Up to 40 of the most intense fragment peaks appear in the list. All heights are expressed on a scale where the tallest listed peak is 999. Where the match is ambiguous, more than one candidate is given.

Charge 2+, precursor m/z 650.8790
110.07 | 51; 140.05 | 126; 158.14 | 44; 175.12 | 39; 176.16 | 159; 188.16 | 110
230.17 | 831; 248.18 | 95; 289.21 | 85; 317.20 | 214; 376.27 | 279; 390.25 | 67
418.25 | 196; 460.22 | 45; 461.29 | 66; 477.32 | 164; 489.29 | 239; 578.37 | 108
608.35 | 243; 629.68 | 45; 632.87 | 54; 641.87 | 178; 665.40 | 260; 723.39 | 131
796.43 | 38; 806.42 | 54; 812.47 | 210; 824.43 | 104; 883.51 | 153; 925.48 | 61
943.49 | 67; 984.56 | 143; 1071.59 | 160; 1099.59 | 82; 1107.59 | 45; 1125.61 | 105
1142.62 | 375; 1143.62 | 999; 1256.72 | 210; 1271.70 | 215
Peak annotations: 376.27 y(1); 477.32 y(2); 578.37 y(3); 665.40 y(4); 812.47 y(5); 883.51 y(6); 984.56 y(7); 317.20 b(1); 418.25 b(2); 489.29 b(3); 723.39 b(5); 824.43 b(6); 925.48 b(7); 806.42 b(6)-H2O; 289.21 a(1); 390.25 a(2); 461.29 a(3); 796.43 a(6); 641.87 precursor-H2O^2+; 230.17 intact tag
Potential peptides: {"[+229.1629]-STAFSTTK[+229.1629]": 0.99}
Elemental formula: C52[13C]8H99N11[15N]2O18
Precursor mass error: -0.4 ppm
Source protein: WD repeat-containing protein 37 (NEMVEDRAFT_v1g30972, A7RHT4)
Protein's organism: Nematostella vectensis
Stretches of unproven order: none

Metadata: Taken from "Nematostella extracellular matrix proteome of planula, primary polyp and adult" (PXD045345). Sampled organism(s): Nematostella vectensis. Sample conditions: material: decellularized mesoglea (extracellular matrix). Proteins were cut into peptides with trypsin. Source instrument: Q Exactive.